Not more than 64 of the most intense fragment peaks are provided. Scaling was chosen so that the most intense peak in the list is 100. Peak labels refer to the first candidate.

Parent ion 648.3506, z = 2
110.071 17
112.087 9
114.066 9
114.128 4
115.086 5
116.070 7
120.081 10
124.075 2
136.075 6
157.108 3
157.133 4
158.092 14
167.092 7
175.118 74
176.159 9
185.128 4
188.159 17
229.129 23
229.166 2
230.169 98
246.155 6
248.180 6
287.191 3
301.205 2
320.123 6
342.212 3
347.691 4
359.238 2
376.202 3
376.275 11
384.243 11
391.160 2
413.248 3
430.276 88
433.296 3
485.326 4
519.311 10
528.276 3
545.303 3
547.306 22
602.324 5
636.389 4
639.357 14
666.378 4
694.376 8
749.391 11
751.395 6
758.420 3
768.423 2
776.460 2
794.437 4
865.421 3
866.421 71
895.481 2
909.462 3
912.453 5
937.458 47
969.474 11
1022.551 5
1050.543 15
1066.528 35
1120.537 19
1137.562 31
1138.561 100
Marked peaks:
immonium R-NH3 112.087
immonium F 120.081
immonium Y 136.075
y1-H2O 157.108
internal AI-CO 157.133
y1-NH3 158.092
y1 175.118
internal AI 185.128
y2-NH3 229.129
tag ion 230.169
y2 246.155
internal FGD 320.123
y3-NH3 342.212
y3 359.238
b2 384.243
internal FGDA 391.160
y4-NH3 413.248
y4 430.276
a3 519.311
y5-NH3 528.276
y5 545.303
b3 547.306
y6 602.324
a4 666.378
b4 694.376
y7 749.391
b5 751.395
b6 866.421
a7 909.462
y8 912.453
b7 937.458
y9 969.474
a8 1022.551
b8 1050.543
Peptide: (+229.16)-PGYFGDAIAR
Assignment confidence: 99%
Error: -0.5 ppm
Backbone bonds with an ion: 9 of 9
Species: Nematostella vectensis

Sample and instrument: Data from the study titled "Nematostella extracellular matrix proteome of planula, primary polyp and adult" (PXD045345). Taxon: Nematostella vectensis. Conditions of this sample: material: decellularized mesoglea (extracellular matrix). Digestion of the proteins employed trypsin. Spectra from Q Exactive.